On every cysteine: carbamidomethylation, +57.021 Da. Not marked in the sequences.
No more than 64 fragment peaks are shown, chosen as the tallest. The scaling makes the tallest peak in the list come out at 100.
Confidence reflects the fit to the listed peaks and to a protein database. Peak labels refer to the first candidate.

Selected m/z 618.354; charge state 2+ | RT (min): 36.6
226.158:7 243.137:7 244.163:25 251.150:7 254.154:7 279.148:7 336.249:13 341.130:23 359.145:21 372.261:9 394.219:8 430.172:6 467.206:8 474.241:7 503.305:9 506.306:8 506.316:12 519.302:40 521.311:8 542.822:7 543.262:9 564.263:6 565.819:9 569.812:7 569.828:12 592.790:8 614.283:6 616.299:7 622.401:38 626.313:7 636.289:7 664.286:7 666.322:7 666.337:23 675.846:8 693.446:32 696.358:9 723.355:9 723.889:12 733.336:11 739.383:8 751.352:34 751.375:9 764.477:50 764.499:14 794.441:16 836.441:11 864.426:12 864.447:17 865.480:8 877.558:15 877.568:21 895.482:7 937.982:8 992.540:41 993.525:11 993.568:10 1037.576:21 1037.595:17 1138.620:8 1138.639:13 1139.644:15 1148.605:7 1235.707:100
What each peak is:
y7+: 764.477
b9+: 992.540
y9++: 519.302
y5+: 622.401
b7+: 751.352
y6+: 693.446
y2+: 244.163
b3-H2O+: 341.130
b3+: 359.145
b8+: 864.447
y9+: 1037.595
y8+: 877.558
y10+ M+1: 1139.644
y10+: 1138.639
y10++: 569.828
b7-H2O+: 733.336
y3+: 372.261
b5+: 543.262
int. HL: 251.150
y2-H2O+: 226.158
Best hit: PTCLAAHLKPK (high)
Intensity explained: 46%
Cleavages seen: 9 of 10
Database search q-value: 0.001
Measured neutral mass: 1234.693 Da

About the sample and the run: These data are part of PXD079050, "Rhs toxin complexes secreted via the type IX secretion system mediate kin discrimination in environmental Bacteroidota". The sample is from Chryseobacterium nematophagum. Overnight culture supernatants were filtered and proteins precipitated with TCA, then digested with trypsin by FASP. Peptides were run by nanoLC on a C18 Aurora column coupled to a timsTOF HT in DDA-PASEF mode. Sample conditions: material: culture supernatant (secreted proteins); time: overnight culture; extract: TCA precipitation. Cleaved with trypsin. Mass spectrometer used: timsTOF HT.